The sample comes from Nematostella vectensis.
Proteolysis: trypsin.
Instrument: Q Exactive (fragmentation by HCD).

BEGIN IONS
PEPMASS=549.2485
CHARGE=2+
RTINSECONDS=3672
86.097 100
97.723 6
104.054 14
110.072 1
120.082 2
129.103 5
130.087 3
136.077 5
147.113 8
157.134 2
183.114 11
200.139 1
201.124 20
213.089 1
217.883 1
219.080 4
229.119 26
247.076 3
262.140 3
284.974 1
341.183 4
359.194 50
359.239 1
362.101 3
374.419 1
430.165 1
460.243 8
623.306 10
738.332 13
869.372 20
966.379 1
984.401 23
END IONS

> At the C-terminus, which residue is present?
K = lysine.

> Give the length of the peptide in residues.
The peptide has 9 residues.

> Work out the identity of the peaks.
y1+ (147.113), y2+ (262.140), y3+ (359.194), y4+ (460.243), y5+ (623.306), y6+ (738.332), y7+ (869.372), y8+ (984.401), b2+ (229.119), y1-H2O+ (129.103), y1-NH3+ (130.087), y3-H2O+ (341.183), a2+ (201.124), int. PD (213.089), int. DM-CO (219.080), int. DM (247.076), int. DMD (362.101), imm L/I (86.097), imm M (104.054), imm Y (136.077)

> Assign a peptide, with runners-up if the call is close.
IDMDYTPDK
Match confidence: 0.99